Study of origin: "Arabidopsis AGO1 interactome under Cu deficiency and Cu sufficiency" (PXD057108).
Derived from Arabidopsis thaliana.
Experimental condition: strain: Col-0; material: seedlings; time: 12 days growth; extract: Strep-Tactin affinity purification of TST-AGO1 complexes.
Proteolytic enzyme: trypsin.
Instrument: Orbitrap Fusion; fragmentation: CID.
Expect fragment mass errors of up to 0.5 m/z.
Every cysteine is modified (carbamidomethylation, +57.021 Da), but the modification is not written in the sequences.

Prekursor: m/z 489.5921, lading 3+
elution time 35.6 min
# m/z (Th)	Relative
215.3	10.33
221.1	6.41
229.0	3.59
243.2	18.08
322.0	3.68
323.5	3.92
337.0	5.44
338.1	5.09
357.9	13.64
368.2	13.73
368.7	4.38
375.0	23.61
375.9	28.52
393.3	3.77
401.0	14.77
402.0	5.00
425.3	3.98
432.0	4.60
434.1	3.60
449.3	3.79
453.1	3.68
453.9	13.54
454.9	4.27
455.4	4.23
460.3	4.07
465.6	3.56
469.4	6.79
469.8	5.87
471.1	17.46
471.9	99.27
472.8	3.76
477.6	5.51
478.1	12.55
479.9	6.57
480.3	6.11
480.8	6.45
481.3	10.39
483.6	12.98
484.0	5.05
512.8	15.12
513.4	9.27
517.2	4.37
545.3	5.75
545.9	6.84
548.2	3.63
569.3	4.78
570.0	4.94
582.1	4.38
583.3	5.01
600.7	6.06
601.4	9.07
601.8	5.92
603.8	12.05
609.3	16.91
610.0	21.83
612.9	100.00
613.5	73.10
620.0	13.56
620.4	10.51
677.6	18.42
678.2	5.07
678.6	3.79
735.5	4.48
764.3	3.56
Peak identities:
ion	m/z
y6	735.5
y6^2	368.2
y9^2	512.8
y10^2	569.3
y11^2	612.9
y12^2	677.6
b2	243.2
b6	601.4
y11-H2O^2	603.8
b7-H2O^2	357.9
a2	215.3
p-H2O^3	483.6
Assignment: LESISAMPAYKEK
ID confidence: very strong
PTMs: none
Monoisotopic mass: 1465.7487 Da
Explained intensity: 30%
Bond coverage: 6 of 12
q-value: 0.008
Order taken from the database: S5-A6, P8-K13